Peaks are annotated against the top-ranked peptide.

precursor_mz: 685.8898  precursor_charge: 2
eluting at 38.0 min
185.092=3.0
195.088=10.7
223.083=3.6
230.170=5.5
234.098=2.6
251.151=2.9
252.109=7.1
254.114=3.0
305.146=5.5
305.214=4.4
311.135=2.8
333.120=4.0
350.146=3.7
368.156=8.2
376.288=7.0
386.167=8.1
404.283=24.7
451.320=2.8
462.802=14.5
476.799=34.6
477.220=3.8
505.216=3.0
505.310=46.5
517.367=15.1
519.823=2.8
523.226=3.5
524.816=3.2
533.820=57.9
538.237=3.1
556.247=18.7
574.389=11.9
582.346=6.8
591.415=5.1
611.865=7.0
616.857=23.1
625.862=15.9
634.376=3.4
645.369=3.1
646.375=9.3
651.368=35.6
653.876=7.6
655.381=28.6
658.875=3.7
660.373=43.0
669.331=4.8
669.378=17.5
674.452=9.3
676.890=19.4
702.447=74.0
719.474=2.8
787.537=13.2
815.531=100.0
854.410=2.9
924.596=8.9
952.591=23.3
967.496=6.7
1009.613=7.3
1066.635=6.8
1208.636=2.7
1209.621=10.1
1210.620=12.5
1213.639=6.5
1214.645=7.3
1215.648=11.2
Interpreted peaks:
  556.247 y4
  669.331 y5
  854.410 y7
  967.496 y8
  404.283 b1
  517.367 b2
  574.389 b3
  702.447 b4
  815.531 b5
  538.237 y4-H2O
  376.288 a1
  674.452 a4
  787.537 a5
  676.890 parent-H2O²⁺
  305.214 cleaved tag
Interpretation: [+304.2071]-VLGQIEDHR
Confidence in the match: probable, 90%
Not ruled out: none
Elemental formula: C53[13C]7H100N16[15N]2O18
Theoretical neutral mass: 1369.7639 Da
Error: +0.9 ppm
Matched intensity: 36%
Cleavages seen: 5 of 8
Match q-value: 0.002
Precursor neutral mass: 1369.765 Da
Peptide ends: one end was not made by the enzyme

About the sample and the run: Taxonomy: Mus musculus. Proteolysis was carried out with trypsin. How were the ions fragmented? By HCD.